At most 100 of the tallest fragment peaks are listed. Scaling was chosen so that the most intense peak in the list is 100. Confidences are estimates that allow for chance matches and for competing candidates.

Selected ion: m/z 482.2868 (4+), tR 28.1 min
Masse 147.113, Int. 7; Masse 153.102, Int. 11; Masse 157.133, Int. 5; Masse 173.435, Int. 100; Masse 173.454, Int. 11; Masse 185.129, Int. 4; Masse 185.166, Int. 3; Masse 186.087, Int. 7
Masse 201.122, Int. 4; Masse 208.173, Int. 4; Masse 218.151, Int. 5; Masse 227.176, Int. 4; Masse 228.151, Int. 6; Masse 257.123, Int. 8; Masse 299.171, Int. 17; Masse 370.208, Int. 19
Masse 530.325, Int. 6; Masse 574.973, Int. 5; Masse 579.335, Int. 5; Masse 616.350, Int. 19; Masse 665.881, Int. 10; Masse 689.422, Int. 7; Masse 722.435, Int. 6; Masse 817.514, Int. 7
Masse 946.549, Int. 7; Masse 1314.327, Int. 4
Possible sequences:
1. IANAILVGDIEKTKEIAK: 99%
Elemental formula: C86H152N22O27 | Mass error: -0.8 ppm | Intensity explained: 48% | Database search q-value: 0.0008 | Observed mass: 1925.118 Da
Fragment matches: 147.113 y1, 157.133 a2, 185.129 b2, 186.087 AN internal, 201.122 y2-NH3, 218.151 y2, 227.176 IL internal, 257.123 ANA internal, 299.171 b3, 370.208 b4, 530.325 y9++, 616.350 y11++, 665.881 y12++, 689.422 y6, 722.435 y13++, 817.514 y7, 946.549 y8

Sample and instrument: The sample comes from Clostridioides difficile 630. Conditions of this sample: strain: 630; material: cell lysate; extract: RNA-bait pull-down eluate (streptavidin beads). The proteins underwent trypsin digestion. Instrument: Orbitrap Fusion (fragmentation by HCD).